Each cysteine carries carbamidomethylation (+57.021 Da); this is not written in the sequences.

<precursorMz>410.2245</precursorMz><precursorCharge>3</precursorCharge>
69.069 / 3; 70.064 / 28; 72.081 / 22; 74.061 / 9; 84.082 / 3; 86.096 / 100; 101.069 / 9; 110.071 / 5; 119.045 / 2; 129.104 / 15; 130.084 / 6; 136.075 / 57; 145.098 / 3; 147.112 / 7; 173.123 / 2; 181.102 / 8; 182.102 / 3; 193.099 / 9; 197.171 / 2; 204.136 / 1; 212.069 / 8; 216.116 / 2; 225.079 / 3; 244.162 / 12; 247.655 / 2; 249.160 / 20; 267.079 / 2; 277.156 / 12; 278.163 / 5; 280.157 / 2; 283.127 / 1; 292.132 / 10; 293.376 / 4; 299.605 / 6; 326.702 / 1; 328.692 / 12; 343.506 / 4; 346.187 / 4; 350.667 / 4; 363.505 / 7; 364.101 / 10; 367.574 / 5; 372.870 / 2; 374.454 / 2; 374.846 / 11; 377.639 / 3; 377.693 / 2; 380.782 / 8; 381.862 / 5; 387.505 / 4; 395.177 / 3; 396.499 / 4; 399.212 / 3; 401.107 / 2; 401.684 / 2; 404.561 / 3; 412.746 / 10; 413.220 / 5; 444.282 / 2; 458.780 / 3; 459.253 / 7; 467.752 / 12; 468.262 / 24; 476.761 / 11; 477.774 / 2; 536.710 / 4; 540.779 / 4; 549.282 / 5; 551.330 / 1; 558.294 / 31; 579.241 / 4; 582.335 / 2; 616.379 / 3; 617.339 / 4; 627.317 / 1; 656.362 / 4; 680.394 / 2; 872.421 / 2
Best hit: LYQTIGSYRK (toss-up)
Identified fragments:
86.096,imm(L/I)
136.075,imm(Y)
558.294,y9²⁺
249.160,a2
467.752,y8-H2O²⁺
277.156,b2
476.761,y8²⁺
74.061,y1²⁺
101.069,imm(Q)
147.112,y1
130.084,y1-NH3
549.282,y9-H2O²⁺
84.082,imm(K-NH3)

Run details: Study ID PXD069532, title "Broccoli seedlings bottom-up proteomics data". The sample was taken from Brassica oleracea var. italica. Protein extraction, Bradford quantification, in-gel/trypsin digestion; peptides separated on Agilent AdvanceBio Peptide Mapping column (water/acetonitrile/formic acid gradient) with Agilent 1290 HPLC coupled to 6550 iFunnel Q-TOF, ESI MS/MS. Enzyme: trypsin. Note that the data were acquired on 6550 iFunnel Q-TOF LC/MS with HCD fragmentation.